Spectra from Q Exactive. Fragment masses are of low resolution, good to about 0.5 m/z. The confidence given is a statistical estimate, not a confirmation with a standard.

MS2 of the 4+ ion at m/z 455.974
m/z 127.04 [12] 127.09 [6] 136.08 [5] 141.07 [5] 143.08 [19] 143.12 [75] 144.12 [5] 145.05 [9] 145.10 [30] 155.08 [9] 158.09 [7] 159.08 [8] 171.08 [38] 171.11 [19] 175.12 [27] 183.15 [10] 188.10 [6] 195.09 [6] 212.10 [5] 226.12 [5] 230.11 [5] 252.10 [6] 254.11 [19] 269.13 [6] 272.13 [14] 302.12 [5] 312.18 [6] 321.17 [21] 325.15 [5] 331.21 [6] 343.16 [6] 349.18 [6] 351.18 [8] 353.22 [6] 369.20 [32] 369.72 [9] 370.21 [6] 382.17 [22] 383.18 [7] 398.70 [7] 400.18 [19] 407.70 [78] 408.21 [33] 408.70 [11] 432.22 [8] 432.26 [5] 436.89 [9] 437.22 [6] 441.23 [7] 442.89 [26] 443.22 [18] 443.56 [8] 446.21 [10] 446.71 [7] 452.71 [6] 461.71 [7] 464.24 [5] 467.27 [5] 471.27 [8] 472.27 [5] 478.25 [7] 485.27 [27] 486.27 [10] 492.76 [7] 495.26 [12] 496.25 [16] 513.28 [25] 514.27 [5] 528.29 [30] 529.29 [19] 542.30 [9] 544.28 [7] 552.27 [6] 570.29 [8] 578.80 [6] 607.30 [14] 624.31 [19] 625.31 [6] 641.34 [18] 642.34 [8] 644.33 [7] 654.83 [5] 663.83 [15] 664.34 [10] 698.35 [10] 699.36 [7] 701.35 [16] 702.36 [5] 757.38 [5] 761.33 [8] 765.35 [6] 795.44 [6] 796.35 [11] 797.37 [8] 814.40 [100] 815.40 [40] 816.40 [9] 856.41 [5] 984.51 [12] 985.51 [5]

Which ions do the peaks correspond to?
175.12: y1 +R | 796.35: y6 | 143.12: b2^2 +KR | 400.18: b3 +D | 701.35: b6 +EAT | 351.18: b6^2 | 814.40: b7 +L | 407.70: b7^2 | 513.28: b9^2 +NP | 158.09: y1-NH3 | 698.35: y6-H3PO4 | 795.44: y7-H3PO4 | 382.17: b3-H2O | 815.40: b7 13C

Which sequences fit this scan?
{"KRDEATLNPPDT[+79.9663]DIR": 0.99}